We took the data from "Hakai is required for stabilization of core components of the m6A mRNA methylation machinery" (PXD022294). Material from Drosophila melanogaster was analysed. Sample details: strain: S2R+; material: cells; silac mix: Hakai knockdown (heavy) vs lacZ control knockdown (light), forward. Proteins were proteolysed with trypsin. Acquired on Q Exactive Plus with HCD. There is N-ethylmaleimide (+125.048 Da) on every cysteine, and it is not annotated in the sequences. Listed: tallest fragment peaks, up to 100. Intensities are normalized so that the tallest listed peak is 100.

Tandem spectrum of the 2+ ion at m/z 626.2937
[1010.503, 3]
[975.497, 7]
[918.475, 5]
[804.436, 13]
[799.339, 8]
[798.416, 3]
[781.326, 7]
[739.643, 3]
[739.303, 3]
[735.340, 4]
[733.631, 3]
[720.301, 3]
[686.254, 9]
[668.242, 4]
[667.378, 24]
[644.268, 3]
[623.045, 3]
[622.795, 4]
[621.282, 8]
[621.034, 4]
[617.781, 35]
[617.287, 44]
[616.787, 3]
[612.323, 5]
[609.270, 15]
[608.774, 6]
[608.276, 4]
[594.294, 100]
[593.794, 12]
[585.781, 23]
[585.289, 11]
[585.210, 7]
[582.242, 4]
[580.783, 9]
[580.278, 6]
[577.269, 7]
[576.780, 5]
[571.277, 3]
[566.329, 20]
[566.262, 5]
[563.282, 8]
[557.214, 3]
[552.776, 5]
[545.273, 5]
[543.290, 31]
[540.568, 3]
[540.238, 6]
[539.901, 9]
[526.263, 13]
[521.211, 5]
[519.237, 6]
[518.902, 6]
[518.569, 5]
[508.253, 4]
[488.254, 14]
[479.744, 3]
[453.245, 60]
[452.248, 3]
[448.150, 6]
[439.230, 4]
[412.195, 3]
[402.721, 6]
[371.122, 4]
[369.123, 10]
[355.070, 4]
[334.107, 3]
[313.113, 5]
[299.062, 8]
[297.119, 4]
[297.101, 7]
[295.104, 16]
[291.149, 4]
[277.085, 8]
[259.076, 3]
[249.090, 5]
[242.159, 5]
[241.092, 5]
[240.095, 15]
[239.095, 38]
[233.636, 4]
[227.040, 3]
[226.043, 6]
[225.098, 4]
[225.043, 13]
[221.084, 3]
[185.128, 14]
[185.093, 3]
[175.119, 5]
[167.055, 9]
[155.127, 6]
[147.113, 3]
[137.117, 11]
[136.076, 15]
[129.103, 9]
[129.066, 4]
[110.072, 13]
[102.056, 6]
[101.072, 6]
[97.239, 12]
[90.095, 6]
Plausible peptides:
1. M[Oxidation]EGNHTLPNGR[Label:13C(6)15N(4)], 0.99
Modifications: oxidation on M1 and a heavy SILAC label on R11
Chemical formula: C43[13C]6H80N14[15N]4O18S
Mass error: +2.2 ppm
Bond coverage: 8 of 10
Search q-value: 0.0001
Residues whose order the peaks leave open: P8-G10
Identified fragments:
185.128 y1
453.245 y4
566.329 y5
667.378 y6
804.436 y7
402.721 y7^2+
918.475 y8
975.497 y9
488.254 y9^2+
552.776 y10^2+
277.085 b2
334.107 b3
448.150 b4
585.210 b5
686.254 b6
799.339 b7
479.744 y9-NH3^2+
259.076 b2-H2O
521.211 b5-CH4SO
668.242 b6-H2O
735.340 b7-CH4SO
781.326 b7-H2O
249.090 a2
557.214 a5
594.294 prec-CH4SO^2+
617.287 prec-H2O^2+
617.781 prec-NH3^2+
102.056 imm(E)
110.072 imm(H)